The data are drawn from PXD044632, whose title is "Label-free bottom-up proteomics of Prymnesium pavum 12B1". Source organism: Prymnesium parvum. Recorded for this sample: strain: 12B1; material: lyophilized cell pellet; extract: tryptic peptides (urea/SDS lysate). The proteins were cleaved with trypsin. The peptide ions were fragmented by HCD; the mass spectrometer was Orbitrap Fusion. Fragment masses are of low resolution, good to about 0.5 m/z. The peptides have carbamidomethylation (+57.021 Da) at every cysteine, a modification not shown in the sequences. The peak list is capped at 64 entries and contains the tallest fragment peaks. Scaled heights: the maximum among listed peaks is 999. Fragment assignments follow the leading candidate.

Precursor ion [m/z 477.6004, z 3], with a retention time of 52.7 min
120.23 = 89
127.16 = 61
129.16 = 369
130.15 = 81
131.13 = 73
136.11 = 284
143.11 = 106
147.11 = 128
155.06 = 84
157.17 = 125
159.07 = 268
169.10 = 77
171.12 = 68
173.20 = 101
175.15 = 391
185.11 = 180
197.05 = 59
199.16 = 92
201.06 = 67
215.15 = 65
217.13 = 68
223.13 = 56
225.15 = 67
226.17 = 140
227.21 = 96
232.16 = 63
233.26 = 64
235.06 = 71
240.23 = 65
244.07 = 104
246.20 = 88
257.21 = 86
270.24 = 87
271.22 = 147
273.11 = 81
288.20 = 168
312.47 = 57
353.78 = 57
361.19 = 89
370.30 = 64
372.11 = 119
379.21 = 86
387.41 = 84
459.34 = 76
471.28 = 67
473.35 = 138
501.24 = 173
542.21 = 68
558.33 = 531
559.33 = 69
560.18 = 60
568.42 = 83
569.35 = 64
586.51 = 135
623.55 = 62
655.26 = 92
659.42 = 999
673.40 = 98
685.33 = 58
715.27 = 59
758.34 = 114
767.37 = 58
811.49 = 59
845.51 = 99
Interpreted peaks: y1 +R at 175.15 | y2 +L at 288.20 | y3 +V at 387.41 | y4 +N at 501.24 | y5 +G at 558.33 | y6 +T at 659.42 | y7 +V at 758.34 | y8 +S at 845.51 | b3 +AGK at 257.21 | b4 +D at 372.11 | b5 +T at 473.35 | b6 +I at 586.51 | b7 +S at 673.40 | y1-H2O at 157.17 | y2-H2O at 270.24 | y2-NH3 at 271.22 | y3-NH3 at 370.30 | b3-NH3 at 240.23 | b6-H2O at 568.42 | b2 or b3^2 at 129.16 | y5 isotope at 559.33
Candidate: AGKDTISVTGNVLR, probability 99%
Mods: none
Calculated monoisotopic mass: 1429.7889 Da
Mass error: -6.6 ppm
Backbone bonds with an ion: 11 of 13
Species: Prymnesium parvum
Measured neutral mass: 1429.779 Da